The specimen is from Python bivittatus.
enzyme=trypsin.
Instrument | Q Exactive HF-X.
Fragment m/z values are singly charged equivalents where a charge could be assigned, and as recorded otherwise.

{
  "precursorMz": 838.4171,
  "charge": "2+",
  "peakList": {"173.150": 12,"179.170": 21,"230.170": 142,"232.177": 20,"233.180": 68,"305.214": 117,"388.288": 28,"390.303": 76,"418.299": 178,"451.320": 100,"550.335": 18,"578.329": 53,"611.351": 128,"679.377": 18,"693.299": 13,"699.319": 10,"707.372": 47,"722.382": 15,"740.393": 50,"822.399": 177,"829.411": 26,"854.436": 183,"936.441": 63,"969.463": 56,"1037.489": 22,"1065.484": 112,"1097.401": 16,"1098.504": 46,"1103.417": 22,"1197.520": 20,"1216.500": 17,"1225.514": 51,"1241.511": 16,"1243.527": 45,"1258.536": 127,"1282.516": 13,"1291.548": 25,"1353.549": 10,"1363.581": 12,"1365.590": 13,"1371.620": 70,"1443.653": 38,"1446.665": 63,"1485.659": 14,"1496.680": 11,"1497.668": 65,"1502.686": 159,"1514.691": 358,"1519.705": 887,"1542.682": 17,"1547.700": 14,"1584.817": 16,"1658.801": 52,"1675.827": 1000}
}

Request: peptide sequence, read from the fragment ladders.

The precursor sits at m/z 838.4171 with charge 2+, so the neutral mass is 1674.820 Da.

y series (read from the C-terminus; start 19.018, water plus a proton):
y1 451.320: +432.302 = K(+304.21)
y2 611.351: +160.031 = C(+57.02)
y3 740.393: +129.042 = E
y4 854.436: +114.043 = N
y5 969.463: +115.027 = D
y6 1098.504: +129.041 = E
y7 1258.536: +160.032 = C(+57.02)
Delta (MH+ - last y): 417.29 = L/I with the terminal +304.21

b series, N-terminal end first, starting from the mass of a proton (1.007):
b1 418.299: +417.292 = L/I with the terminal +304.21
b2 578.329: +160.030 = C(+57.02)
b3 707.372: +129.043 = E
b4 822.399: +115.027 = D
b5 936.441: +114.042 = N
b6 1065.484: +129.043 = E
b7 1225.514: +160.030 = C(+57.02)
Final b -> MH+ less water: 432.30 = K(+304.21)

The peptide matched here is [TMTpro]-LC[Carbamidomethyl]EDNEC[Carbamidomethyl]K[TMTpro]; its mass is calculated as 1674.820 Da. Caveat: nothing in these steps tells L from I.

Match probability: 0.99
Annotation: cleaved tag (305.214), a1 (390.303), b1 (418.299), y1 (451.320), a2 (550.335), b2 (578.329), y2 (611.351), a3 (679.377), b3 (707.372), y3-H2O (722.382), y3 (740.393), b4 (822.399), p-H2O^2+ (829.411), y4 (854.436), b5 (936.441), y5 (969.463), a6 (1037.489), b6 (1065.484), y6 (1098.504), a7 (1197.520), b7 (1225.514), y7-NH3 (1241.511), y7 (1258.536), p (1675.827)